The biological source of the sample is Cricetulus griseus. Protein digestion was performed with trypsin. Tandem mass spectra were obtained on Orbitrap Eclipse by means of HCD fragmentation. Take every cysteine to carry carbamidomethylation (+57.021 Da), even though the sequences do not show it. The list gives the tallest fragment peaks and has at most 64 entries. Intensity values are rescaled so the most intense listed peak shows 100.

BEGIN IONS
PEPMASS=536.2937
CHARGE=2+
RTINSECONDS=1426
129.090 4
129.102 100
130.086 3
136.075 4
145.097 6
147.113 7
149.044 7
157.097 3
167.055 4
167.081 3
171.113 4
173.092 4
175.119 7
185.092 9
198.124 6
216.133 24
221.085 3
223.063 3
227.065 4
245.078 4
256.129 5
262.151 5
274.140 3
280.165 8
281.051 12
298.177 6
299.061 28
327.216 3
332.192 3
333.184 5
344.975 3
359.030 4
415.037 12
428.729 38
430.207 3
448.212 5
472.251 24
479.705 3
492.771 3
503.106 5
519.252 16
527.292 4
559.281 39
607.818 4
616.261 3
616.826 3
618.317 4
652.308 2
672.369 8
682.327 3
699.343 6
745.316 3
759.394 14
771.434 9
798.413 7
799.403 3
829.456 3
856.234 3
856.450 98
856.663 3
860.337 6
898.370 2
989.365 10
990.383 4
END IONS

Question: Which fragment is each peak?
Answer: y1 (175.119), y2 (262.151), y5 (559.281), y6 (672.369), y7 (759.394), y8 (856.450), y8^2 (428.729), y9^2 (492.771), b2 (216.133), b2-H2O (198.124), b7-H2O^2 (332.192), p-H2O^2 (527.292), internal PSL-H2O (280.165), internal PSL (298.177)

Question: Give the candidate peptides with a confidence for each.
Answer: {"SKPSLPAESR": 0.99}

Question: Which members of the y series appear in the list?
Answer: y1, y2, y5, y6, y7, y8 and y9.

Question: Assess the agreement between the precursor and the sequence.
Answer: Computed m/z 536.2933, giving +0.8 ppm error.

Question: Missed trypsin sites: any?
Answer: It has none.

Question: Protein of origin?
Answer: Serine and arginine-rich splicing factor 4 (Srsf4, A0A8C2MTP7), residues 447 to 456 (other genes whose proteins hold it: 1).